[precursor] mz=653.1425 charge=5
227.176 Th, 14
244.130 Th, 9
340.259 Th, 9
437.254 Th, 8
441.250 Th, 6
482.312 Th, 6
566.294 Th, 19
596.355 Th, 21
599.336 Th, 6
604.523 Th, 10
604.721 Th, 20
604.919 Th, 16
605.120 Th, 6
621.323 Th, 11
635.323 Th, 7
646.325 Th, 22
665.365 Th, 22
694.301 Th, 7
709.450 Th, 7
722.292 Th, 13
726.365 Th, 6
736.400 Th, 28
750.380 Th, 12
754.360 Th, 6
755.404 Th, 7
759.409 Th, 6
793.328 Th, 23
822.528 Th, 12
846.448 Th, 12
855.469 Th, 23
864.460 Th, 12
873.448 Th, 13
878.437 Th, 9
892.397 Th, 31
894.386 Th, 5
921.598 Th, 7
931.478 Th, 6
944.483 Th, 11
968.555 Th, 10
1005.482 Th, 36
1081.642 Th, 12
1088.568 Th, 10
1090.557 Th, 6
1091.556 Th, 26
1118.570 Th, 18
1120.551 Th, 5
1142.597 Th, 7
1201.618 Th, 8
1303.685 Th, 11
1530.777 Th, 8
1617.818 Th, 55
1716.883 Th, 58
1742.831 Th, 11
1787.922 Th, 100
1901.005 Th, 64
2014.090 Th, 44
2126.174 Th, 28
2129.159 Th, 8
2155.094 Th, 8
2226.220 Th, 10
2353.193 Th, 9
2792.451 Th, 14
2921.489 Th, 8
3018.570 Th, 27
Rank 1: AATPEGM(+15.99)GPHAVILLAVSERPFHQAVEYVR [probable, 95%]
Modified residues: oxidation on M7
Intensity explained: 52%
Bond coverage: 13 of 29
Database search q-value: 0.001
From protein: alcohol dehydrogenase (SMACR_02442, A0A8S8ZTK0)
Location: 237-266
Observed mass: 3260.676 Da
Labelled peaks: y15 1787.922, y16 1901.005, y14 1716.883, y13 1617.818, y17 2014.090, y6 736.400, y27 3018.570, y5 665.365, y27^5 isotope 604.721, y4 566.294, y27^5 2nd isotope 604.919, int. IL 227.176, y25 2792.451, y7-H2O 846.448, y7 864.460, y27^5 604.523, int. ILL 340.259, b3 244.130, y12 1530.777, y3 437.254, y27^5 3rd isotope 605.120

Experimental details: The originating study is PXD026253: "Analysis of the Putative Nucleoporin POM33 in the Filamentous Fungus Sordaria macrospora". Organism of origin: Sordaria macrospora. Mycelium grown 3 d in liquid BMM; anti-TagRFP-T immunoprecipitation on Protein G Dynabeads; SDS-PAGE, lanes cut into 4 pieces, tryptic in-gel digestion, C18 StageTips; nanoLC C18 94 min gradient, Q Exactive HF, top10 HCD DDA; MaxQuant LFQ. The digest was prepared with trypsin. The instrument in this experiment was Q Exactive HF. Processing: isotope clusters collapsed and converted to charge 1; other peaks left as measured.